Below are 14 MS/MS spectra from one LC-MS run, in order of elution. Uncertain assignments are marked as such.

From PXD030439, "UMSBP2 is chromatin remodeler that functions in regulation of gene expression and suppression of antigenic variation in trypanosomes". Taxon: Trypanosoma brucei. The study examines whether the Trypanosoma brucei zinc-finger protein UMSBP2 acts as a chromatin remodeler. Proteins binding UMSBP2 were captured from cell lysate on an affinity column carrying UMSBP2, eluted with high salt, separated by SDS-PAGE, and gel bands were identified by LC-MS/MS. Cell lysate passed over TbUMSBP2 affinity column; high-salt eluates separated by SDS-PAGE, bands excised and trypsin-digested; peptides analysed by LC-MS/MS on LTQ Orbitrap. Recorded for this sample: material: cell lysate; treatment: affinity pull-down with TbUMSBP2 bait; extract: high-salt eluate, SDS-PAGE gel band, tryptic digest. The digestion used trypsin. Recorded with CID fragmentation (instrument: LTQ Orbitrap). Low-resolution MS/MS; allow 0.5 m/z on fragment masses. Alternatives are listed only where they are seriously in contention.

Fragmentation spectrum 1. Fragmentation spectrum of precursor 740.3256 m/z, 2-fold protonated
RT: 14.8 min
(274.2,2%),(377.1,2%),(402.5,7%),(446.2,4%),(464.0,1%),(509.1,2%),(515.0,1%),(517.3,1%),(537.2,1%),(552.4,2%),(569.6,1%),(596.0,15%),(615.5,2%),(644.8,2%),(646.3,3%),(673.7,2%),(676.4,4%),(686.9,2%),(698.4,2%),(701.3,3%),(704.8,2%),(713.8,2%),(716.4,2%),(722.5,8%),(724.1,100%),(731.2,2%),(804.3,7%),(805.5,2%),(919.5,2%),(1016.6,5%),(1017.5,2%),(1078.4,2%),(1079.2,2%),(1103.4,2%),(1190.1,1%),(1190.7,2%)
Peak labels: no ion series assigned
Rank 1: no peptide assigned

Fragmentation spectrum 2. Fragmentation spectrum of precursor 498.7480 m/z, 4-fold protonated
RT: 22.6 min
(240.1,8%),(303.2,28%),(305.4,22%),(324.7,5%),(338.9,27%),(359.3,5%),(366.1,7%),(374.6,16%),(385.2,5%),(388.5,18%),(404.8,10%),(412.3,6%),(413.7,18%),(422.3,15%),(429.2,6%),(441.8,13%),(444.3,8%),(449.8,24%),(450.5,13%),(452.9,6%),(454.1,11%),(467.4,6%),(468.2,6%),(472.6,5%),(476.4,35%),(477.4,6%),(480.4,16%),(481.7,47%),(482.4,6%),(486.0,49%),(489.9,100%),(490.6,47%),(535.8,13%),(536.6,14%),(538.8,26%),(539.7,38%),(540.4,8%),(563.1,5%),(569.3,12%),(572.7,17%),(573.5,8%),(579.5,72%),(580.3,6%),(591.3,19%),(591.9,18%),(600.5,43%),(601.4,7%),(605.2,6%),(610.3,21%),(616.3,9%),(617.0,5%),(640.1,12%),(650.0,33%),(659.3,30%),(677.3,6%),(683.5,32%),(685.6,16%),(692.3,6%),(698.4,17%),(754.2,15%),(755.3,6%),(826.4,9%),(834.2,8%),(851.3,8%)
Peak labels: no ion series assigned
Rank 1: unidentified

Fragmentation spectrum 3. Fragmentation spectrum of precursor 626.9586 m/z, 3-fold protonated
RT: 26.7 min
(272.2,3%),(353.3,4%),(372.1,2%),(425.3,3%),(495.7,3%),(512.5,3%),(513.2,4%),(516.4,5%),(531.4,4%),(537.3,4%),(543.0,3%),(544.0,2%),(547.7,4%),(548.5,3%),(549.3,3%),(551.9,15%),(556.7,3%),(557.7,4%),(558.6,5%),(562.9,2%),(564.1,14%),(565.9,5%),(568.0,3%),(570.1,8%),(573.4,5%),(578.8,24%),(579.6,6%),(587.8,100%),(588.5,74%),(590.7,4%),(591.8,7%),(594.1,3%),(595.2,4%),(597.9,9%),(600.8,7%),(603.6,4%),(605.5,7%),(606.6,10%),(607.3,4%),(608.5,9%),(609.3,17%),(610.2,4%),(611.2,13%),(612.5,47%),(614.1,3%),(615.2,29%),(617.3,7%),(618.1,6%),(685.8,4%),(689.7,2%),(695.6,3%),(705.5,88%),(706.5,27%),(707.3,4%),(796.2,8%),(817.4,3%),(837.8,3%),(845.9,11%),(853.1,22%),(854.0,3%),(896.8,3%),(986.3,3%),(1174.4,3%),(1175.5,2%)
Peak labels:
537.3	y4
608.5	y5 +A
705.5	y6 +P
845.9	y15^2
615.2	b6
425.3	b8^2 +YA
1174.4	b11 +PID
587.8	b11^2
853.1	b16^2
272.2	b3-H2O
578.8	b11-H2O^2
706.5	y6+i
Rank 1: STTAESYAPIDPAAYKR with a calcium ion in place of two protons (+37.947 Da); the site is not settled
How sure: weak

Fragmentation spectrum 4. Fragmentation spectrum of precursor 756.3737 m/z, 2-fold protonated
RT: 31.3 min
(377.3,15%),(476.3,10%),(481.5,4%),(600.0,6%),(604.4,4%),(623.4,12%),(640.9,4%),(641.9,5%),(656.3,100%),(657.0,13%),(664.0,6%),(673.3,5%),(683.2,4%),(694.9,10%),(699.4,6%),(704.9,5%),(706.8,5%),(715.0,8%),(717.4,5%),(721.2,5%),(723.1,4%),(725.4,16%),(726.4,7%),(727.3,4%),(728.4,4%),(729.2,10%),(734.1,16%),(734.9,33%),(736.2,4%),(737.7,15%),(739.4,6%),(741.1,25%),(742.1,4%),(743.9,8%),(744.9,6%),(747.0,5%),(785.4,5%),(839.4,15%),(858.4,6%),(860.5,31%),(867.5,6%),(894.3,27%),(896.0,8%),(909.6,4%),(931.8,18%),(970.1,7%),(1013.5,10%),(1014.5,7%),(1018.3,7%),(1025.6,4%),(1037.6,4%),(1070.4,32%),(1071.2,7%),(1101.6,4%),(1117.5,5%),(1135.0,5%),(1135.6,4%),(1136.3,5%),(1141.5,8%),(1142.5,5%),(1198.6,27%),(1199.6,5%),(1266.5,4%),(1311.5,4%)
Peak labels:
377.3	y3 +MAR
476.3	y4 +V
623.4	y5 +F
839.4	y7 +SE
1013.5	y8 +C[Propionamide]
1070.4	y9 +G
1141.5	y10 +A
1198.6	y11 +G
600.0	y11^2
656.3	y12^2 +L
673.3	b7
1135.6	b11
481.5	b6-H2O
1117.5	b11-H2O
1014.5	y8+i
1071.2	y9+i
1142.5	y10+i
1199.6	y11+i
Rank 1: TVLGAGC[Propionamide]SEFVMAR
How sure: strong

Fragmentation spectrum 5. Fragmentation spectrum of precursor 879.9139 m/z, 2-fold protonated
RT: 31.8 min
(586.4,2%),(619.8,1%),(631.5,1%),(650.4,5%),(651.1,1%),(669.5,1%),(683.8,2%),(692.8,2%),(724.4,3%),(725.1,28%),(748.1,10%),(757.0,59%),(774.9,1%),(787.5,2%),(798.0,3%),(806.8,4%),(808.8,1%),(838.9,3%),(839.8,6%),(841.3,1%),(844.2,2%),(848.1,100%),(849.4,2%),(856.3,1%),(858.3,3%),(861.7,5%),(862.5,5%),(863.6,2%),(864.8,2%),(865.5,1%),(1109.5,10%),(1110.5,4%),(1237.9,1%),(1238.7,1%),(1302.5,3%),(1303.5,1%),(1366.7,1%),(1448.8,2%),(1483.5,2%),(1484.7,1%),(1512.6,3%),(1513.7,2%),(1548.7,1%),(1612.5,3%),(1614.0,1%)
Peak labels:
650.4	y5
1302.5	y11
1512.6	y13 +PI
757.0	y13^2
1109.5	b10
1612.5	b14
748.1	y13-H2O^2 or y13-NH3^2
1110.5	b10+i
1303.5	y11+i
1513.7	y13+i
Rank 1: FVPISGWQGDNM[Oxidation]IEK plus a sodium ion in place of a proton (+21.982 Da), site not determined
How sure: strong

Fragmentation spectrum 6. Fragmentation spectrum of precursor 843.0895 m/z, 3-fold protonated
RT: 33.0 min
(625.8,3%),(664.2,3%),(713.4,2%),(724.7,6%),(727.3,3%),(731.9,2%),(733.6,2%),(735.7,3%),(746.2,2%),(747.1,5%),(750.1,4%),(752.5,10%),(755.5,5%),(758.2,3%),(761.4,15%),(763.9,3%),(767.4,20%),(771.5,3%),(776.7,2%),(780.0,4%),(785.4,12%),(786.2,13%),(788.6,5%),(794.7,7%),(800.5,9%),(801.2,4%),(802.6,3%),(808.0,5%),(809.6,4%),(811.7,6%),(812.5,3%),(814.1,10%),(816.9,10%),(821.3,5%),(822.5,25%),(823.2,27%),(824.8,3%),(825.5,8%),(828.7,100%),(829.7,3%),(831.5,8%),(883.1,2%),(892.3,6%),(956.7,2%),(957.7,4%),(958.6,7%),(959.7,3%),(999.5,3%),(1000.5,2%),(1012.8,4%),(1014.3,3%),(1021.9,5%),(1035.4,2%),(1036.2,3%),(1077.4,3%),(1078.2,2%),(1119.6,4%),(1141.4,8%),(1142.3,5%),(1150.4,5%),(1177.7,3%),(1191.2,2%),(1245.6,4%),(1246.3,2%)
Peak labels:
958.6	y9
767.4	y22^3
785.4	b15^2
959.7	y9+i
Rank 1: VETGVMKPGDVVTFAPANVTTEVK, carrying a calcium ion in place of two protons (+37.947 Da) at an undetermined site
How sure: very weak

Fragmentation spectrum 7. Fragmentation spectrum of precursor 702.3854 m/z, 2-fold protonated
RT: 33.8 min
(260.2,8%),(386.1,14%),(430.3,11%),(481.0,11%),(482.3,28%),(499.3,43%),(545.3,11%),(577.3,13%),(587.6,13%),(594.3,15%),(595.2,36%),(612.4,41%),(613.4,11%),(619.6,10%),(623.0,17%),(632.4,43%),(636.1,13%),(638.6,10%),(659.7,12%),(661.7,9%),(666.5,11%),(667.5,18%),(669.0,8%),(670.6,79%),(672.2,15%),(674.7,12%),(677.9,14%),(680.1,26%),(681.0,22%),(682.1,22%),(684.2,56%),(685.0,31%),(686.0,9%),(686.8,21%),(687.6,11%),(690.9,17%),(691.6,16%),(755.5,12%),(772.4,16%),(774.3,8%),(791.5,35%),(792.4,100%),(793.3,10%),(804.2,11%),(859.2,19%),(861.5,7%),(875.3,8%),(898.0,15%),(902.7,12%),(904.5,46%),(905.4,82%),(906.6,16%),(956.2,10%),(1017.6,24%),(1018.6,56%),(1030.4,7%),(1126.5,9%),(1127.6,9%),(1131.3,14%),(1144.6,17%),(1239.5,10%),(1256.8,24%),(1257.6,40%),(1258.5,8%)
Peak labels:
260.2	y2 +IK
430.3	y4 +GL
545.3	y5 +N[Deamidated]
632.4	y6 +S
792.4	y7 +C[Carbamidomethyl]
905.4	y8 +L
1018.6	y9 +L
386.1	b4
499.3	b5 +L
612.4	b6 +L
772.4	b7 +C[Carbamidomethyl]
859.2	b8 +S
1144.6	b11 +N[Deamidated]GL
1257.6	b12 +I
774.3	y7-H2O
482.3	b5-NH3
594.3	b6-H2O
755.5	b7-NH3
1126.5	b11-H2O
1127.6	b11-NH3
613.4	b6+i
793.3	y7+i
906.6	y8+i
1258.5	b12+i
Rank 1: SANILLC[Carbamidomethyl]SN[Deamidated]GLIK
How sure: strong

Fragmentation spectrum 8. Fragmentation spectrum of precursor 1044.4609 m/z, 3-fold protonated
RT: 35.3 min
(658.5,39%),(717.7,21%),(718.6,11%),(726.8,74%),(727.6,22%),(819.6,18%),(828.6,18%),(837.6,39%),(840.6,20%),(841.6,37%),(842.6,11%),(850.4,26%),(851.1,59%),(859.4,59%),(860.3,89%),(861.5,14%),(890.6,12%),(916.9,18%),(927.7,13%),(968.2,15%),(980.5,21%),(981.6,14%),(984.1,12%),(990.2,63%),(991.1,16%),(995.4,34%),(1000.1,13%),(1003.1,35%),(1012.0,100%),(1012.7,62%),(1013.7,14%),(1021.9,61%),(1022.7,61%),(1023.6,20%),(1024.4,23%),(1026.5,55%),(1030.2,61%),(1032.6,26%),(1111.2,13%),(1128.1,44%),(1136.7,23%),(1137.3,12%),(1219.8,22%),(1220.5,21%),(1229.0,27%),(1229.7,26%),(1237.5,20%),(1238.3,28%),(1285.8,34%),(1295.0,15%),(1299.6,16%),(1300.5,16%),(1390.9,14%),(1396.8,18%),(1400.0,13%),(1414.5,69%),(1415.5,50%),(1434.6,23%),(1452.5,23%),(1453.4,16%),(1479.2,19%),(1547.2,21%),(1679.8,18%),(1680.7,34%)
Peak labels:
658.5	y5
860.3	y7 +SD
1032.6	y9 +GD
1679.8	y15
840.6	y15^2
916.9	y16^2 +D[Cation:Ca]
1128.1	y20^2
1285.8	y23^2 +ISD
890.6	y24^3 +V
1400.0	y25^2 +E
1299.6	b11
1452.5	b12 +D[Cation:Ca]
726.8	b12^2
1136.7	b20^2
1237.5	b22^2 +SD
1414.5	b25^2 +LQL
1479.2	b26^2 +E
859.4	b7-H2O
1434.6	b12-H2O
995.4	y18^2 or y26^3
861.5	y7+i
1300.5	b11+i
1453.4	b12+i
Rank 1: FWEVISDEHGVDPTGTYQGDSDLQLER with a calcium ion in place of two protons (+37.947 Da) (unlocalised)
How sure: weak

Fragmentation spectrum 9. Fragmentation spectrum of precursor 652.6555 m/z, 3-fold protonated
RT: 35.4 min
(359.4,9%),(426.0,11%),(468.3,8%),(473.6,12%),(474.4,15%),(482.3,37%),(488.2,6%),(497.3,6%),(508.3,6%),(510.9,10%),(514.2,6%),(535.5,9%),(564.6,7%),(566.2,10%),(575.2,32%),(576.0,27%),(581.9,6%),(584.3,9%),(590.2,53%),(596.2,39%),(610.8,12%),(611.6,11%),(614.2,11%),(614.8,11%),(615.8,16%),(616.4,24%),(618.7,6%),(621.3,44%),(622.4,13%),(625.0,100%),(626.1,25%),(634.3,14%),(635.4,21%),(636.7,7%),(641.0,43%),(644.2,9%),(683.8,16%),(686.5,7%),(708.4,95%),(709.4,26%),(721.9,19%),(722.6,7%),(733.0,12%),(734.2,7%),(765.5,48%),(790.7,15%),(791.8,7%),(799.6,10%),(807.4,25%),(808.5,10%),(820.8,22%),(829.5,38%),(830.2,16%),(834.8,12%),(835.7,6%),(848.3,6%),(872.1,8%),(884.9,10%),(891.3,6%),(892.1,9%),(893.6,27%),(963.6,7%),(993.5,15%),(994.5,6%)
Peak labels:
359.4	y3 +AIR
474.4	y4 +D
621.3	y5 +F
708.4	y6 +S
807.4	y7 +V
993.5	y9 +GE
686.5	y12^2 +QD[Cation:Na]I
721.9	y13^2 +A
765.5	y14^2 +S
829.5	y15^2 +Q
893.6	y16^2 +Q
514.2	b5
963.6	b9
482.3	b9^2
510.9	b10^2 +G
575.2	b11^2 +E
625.0	b12^2 +V
799.6	b15^2 +SFD
566.2	b11-H2O^2
615.8	b12-H2O^2
733.0	b14-H2O^2
709.4	y6+i
808.5	y7+i
994.5	y9+i
Rank 1: GLQQSAQDIGEVSFDAIR with a sodium ion in place of a proton (+21.982 Da); the site is not settled
How sure: strong

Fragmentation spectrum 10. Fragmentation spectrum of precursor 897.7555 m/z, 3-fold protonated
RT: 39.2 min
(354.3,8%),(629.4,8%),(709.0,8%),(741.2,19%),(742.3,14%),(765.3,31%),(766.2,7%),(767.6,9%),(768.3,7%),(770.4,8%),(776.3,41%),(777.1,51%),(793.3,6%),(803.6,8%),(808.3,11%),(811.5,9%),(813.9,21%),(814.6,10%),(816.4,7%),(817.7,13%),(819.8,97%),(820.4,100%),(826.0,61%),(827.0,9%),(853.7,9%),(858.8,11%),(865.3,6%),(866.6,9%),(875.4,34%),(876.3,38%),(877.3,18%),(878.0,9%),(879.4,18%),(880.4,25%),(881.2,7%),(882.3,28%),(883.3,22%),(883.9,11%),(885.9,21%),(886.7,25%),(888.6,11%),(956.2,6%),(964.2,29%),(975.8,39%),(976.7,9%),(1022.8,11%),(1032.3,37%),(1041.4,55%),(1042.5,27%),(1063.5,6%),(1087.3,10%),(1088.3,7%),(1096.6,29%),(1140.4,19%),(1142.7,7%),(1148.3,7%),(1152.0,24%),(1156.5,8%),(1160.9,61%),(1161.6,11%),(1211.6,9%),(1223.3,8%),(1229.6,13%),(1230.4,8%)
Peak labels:
765.3	y7
1041.4	y9 +FE
1140.4	y10 +V
1211.6	y11 +A
882.3	y16^2
975.8	y18^2 +SV
1032.3	y19^2 +L
1160.9	y21^2 +EQ
1229.6	y22^2 +H
819.8	y22^3
629.4	b5
741.2	b13^2
776.3	b14^2 +A
826.0	b15^2 +V
964.2	b17^2 +FE
766.2	y7+i
1042.5	y9+i
Rank 1: AYHEQLSVSEISNAVFEPASMMTK with a sodium ion in place of a proton (+21.982 Da) (unlocalised)
How sure: weak

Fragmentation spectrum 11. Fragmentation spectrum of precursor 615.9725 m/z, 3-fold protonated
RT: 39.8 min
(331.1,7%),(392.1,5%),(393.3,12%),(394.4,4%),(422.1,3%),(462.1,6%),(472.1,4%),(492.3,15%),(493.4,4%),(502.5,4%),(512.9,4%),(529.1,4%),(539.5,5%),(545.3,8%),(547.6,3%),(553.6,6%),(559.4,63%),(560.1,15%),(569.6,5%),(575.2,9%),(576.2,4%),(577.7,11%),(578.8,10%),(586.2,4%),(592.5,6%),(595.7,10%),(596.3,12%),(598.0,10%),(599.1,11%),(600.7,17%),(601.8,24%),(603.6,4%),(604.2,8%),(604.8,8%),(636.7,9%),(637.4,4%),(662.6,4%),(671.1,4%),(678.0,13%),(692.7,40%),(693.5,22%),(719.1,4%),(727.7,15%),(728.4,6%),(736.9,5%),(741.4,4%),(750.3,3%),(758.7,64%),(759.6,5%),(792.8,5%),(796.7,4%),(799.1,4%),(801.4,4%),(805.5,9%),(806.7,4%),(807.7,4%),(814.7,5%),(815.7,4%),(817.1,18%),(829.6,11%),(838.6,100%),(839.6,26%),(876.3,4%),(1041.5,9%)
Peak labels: no ion series assigned
Rank 1: unassigned

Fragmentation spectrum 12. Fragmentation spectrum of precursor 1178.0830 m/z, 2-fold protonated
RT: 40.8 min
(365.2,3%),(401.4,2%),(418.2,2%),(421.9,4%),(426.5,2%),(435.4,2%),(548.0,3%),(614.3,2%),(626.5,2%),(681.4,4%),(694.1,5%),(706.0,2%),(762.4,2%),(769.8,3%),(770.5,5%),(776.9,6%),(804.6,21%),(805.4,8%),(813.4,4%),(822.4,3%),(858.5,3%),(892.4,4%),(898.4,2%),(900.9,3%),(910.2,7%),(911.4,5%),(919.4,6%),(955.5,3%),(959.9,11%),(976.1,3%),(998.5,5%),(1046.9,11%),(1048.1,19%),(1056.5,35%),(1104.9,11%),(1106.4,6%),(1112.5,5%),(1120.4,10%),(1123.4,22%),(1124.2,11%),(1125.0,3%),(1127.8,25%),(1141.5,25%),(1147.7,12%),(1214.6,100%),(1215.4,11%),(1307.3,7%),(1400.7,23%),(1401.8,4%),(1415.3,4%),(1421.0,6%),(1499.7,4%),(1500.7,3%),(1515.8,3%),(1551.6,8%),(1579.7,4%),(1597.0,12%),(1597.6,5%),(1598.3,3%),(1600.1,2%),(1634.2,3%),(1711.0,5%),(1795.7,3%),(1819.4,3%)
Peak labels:
804.6	y7
1127.8	y10 +PLL
1214.6	y11 +S
1400.7	y13 +SV
1597.0	y15 +PV
1711.0	y16 +N
1056.5	y20^2
1120.4	y21^2 +E
955.5	b9
1141.5	b11 +SV
1551.6	b15
1123.4	b11-H2O
401.4	a4
805.4	y7+i
1124.2	b11-H2O+i
1215.4	y11+i
1401.8	y13+i
Rank 1: DEPSSENPVSVSPLLC[Propionamide]ELAAAR
How sure: very weak

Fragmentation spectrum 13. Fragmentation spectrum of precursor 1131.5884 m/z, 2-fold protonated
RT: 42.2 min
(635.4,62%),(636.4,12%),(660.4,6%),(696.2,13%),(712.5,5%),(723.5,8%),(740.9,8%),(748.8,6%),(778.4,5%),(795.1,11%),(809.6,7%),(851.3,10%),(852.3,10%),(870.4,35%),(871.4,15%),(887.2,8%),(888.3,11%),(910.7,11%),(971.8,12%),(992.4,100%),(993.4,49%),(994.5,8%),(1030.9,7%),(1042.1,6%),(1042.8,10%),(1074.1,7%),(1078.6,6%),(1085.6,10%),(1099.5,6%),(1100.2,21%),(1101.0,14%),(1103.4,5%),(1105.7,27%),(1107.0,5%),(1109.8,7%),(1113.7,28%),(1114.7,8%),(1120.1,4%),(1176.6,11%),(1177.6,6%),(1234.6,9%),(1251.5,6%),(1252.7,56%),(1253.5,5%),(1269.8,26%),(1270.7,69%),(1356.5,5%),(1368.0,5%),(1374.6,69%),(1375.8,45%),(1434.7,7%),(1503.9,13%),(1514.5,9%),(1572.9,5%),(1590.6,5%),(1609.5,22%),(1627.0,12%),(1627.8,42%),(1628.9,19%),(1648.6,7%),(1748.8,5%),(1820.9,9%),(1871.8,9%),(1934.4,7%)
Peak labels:
635.4	y5
992.4	y8 +PFL
1105.7	y9 +L
1176.6	y10 +A
1374.6	y12 +PT
1503.9	y13 +E
1590.6	y14 +S
1748.8	y16 +TG
910.7	y17^2 +A
1074.1	y20^2 +TII
888.3	b9
1270.7	b13
1627.8	b16 +PFL
1871.8	b18 +PF
1572.9	y14-H2O
870.4	b9-H2O
1252.7	b13-H2O
636.4	y5+i
993.4	y8+i
1177.6	y10+i
1375.8	y12+i
1628.9	b16+i
Rank 1: N[Deamidated]TIIATGSEPTALPFLPFDEK
How sure: strong

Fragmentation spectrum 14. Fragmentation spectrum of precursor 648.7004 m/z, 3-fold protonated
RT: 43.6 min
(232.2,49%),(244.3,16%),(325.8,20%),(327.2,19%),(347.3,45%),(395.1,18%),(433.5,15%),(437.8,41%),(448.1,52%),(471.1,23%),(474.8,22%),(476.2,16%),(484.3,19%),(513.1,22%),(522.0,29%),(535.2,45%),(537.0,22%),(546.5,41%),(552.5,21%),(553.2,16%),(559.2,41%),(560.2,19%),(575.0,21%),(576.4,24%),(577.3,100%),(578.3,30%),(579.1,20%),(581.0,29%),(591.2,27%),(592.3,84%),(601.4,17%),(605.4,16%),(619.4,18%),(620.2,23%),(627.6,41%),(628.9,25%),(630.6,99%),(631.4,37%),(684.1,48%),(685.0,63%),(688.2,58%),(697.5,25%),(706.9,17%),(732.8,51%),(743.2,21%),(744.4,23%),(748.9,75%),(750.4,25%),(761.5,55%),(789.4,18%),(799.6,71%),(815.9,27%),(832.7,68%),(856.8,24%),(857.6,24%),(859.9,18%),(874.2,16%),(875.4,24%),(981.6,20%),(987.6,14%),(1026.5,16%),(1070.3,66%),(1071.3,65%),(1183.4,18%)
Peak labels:
232.2	y2 +GR
347.3	y3 +N[Deamidated]
448.1	y4 +T
577.3	y5 +E
761.5	y7 +IA
437.8	y8^2 +I
987.6	y9 +L
628.9	y12^2 +TPA
789.4	b7
592.3	b11^2
748.9	b14^2 +IAE
799.6	b15^2 +T
744.4	y7-NH3
578.3	y5+i
Rank 1: YVAQLLTPALIIAETN[Deamidated]GR
How sure: very strong